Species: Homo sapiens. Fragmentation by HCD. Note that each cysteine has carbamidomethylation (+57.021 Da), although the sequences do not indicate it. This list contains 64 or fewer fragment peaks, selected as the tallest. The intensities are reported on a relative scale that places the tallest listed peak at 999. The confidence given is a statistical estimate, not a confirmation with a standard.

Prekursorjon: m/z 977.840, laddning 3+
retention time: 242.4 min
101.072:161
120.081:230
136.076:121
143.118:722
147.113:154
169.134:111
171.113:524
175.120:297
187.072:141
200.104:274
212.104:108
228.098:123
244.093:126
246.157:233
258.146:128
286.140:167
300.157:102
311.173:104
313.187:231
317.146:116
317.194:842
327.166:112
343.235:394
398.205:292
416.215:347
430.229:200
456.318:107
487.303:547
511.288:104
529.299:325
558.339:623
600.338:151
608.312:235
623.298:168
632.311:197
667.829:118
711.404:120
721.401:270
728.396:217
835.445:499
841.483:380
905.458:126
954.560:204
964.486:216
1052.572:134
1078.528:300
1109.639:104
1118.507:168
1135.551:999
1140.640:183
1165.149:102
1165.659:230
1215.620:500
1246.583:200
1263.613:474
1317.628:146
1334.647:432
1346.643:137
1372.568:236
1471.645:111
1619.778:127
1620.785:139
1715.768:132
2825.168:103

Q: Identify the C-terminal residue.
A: The residue is arginine (R).

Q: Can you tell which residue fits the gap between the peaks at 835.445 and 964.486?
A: The gap equals 129.041 and corresponds to glutamate (E), which has a residue mass of 129.043.

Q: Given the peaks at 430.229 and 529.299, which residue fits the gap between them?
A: It works out to 99.070, which fits valine (V) (residue mass 99.068).

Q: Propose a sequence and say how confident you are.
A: (+42.01)-STKAVSSAIAQLLGEVAQGNENYAGIAAR
Probability correct: 0.90

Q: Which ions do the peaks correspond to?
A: 101.072 (immonium Q); 136.076 (immonium Y); 143.118 (int AV-CO); 171.113 (int AV); 175.120 (y1); 187.072 (int GE); 200.104 (int AQ); 244.093 (int NE); 246.157 (y2); 258.146 (int AVS); 286.140 (int GEV); 300.157 (b6-NH3(2+)); 313.187 (int IAQ); 317.194 (y3); 430.229 (b4); 487.303 (y5); 511.288 (b5-H2O); 529.299 (b5); 558.339 (y6); 600.338 (b12(2+)); 623.298 (y12-H2O(2+)); 632.311 (y12(2+)); 667.829 (y13(2+)); 721.401 (y7); 835.445 (y8); 964.486 (y9); 1078.528 (y10); 1135.551 (y11); 1246.583 (y12-NH3); 1263.613 (y12); 1317.628 (y13-NH3); 1334.647 (y13); 1619.778 (y16); 1620.785 (y16 isotope)

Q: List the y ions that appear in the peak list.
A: y1, y2, y3, y5, y6, y7, y8, y9, y10, y11, y12, y13 and y16.

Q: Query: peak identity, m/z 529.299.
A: The peak at m/z 529.299 is the ion b5, which here means the first 5 residues (STKAV), charge 1+.